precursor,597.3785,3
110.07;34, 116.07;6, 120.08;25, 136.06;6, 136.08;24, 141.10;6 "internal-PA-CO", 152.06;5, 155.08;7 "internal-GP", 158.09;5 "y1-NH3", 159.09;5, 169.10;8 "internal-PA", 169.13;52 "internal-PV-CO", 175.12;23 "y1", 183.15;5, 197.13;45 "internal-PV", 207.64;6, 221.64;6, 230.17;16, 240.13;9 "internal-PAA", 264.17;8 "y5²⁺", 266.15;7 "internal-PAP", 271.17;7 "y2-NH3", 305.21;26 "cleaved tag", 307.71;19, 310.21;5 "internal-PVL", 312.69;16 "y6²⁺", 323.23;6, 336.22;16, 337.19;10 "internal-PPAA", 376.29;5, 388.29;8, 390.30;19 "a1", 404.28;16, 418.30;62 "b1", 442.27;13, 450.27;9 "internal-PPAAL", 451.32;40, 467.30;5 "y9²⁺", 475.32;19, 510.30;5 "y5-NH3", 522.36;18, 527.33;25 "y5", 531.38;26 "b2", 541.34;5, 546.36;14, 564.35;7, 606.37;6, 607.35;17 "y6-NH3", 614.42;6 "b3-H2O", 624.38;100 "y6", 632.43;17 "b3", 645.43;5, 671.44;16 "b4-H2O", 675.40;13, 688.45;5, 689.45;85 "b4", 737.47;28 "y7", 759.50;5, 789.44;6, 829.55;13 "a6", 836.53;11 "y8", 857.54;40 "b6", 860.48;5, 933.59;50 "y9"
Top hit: [TMTpro]-IITGPAPVLPPAALR (99%)
Mods: a TMTpro tag on the N-terminus
Chemical formula: C78[13C]7H145N19[15N]2O20
Calculated monoisotopic mass: 1789.1150 Da
Backbone bonds with an ion: 10 of 14
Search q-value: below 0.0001
From protein: KH domain-containing RNA-binding protein QKI (QKI, Q96PU8)
Protein's organism: Homo sapiens
Order taken from the database: P5-A6, P11-L14

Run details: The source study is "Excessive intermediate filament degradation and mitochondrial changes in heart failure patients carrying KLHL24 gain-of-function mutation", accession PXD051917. Sample source (organism): Homo sapiens. Proteins were digested with trypsin. Spectra were acquired by HCD fragmentation; the instrument was Orbitrap Exploris 480.